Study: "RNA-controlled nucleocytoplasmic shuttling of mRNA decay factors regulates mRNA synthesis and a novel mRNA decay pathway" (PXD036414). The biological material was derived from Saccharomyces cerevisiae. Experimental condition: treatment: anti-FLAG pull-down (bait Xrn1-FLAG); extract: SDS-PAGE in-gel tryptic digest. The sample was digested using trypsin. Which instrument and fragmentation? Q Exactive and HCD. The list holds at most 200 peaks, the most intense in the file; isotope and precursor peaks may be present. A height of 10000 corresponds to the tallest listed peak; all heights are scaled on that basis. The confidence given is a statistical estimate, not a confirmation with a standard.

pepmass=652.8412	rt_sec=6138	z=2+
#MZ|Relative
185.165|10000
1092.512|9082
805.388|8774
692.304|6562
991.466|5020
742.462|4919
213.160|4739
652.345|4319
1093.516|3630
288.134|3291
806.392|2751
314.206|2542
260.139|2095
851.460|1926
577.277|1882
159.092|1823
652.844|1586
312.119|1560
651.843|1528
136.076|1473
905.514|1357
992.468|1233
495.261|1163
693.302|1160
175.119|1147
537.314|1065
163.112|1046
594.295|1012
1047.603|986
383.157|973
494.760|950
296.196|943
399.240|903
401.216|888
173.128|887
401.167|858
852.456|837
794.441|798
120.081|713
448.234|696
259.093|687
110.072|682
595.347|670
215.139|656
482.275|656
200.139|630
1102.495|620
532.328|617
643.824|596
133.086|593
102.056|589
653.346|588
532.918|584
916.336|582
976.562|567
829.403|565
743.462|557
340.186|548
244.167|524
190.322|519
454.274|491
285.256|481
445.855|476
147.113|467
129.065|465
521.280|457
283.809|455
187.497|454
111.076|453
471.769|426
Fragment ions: 175.119 y1 +R, 448.234 y3 +IC[+57.0215], 577.277 y4 +E, 692.304 y5 +D, 805.388 y6 +L, 991.466 y7 +W, 1092.512 y8 +T, 213.160 b2 +VI, 314.206 b3 +T, 594.295 y9-H2O++, 296.196 b3-H2O, 482.275 b4-H2O, 185.165 a2, 643.824 precursor-H2O++, 215.139 IT internal, 260.139 TW-CO internal, 288.134 TW internal, 401.216 ITW internal, 102.056 Imm-E, 159.092 Imm-W, 693.302 y5 M+1, 806.392 y6 M+1, 992.468 y7 M+1, 1093.516 y8 M+1
Peptide call: VITWLDEIC[+57.0215]R
Confidence in the match: 0.99
Chemical formula: C58H93N15O17S
Calculated mass: 1303.6595 Da
Error: +6.4 ppm
Cleavages seen: 7 of 9
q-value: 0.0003
Protein: Antiviral helicase SKI2 (SKI2, P35207)
Residues: 1241-1250
Protein's organism: Saccharomyces cerevisiae
Stretches of unproven order: V1-I2, I8-C9